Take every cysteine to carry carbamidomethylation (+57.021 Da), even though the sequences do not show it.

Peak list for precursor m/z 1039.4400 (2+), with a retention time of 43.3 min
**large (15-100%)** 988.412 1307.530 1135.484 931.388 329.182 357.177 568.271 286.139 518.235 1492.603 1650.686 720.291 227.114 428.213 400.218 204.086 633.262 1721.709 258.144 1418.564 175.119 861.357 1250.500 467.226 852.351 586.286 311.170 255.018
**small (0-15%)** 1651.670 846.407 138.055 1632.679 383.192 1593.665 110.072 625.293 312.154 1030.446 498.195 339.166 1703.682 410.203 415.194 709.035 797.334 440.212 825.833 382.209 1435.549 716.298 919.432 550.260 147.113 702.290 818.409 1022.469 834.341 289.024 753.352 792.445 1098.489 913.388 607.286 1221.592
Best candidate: N(deam)GLAAGTGQGDFGPNSDGSFHA [almost certain, 99%]
Modified residues: deamidation on N1 | Calculated mass: 2076.8773 Da | Error: -5.7 ppm | Matched intensity: 80% | Backbone bonds with an ion: 15 of 21 | Neutral mass: 2076.865 Da
Assignments:
m/z 988.412: y10
m/z 1307.530: y13
m/z 1135.484: y11
m/z 931.388: y9
m/z 329.182: a4
m/z 357.177: b4
m/z 568.271: b7-H2O
m/z 286.139: b3
m/z 518.235: y5
m/z 1492.603: y15
m/z 1650.686: y17
m/z 720.291: y7
m/z 227.114: y2
m/z 428.213: b5
m/z 400.218: a5
m/z 633.262: y6
m/z 1721.709: y18
m/z 258.144: a3
m/z 1418.564: y14-NH3
m/z 861.357: y18²⁺
m/z 1250.500: y12
m/z 467.226: b6-H2O
m/z 852.351: y18-H2O²⁺
m/z 586.286: b7
m/z 1632.679: y17-H2O
m/z 1593.665: y16
m/z 110.072: imm(H)
m/z 625.293: b8-H2O
m/z 1030.446: precursor-H2O²⁺
m/z 339.166: b4-H2O
m/z 1703.682: y18-H2O
m/z 410.203: b5-H2O
m/z 797.334: y16²⁺
m/z 825.833: y17²⁺
m/z 702.290: y7-H2O
m/z 834.341: y8
m/z 753.352: b9-H2O
m/z 913.388: y9-H2O

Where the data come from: Sample source (organism): Homo sapiens. Which fragmentation method? HCD.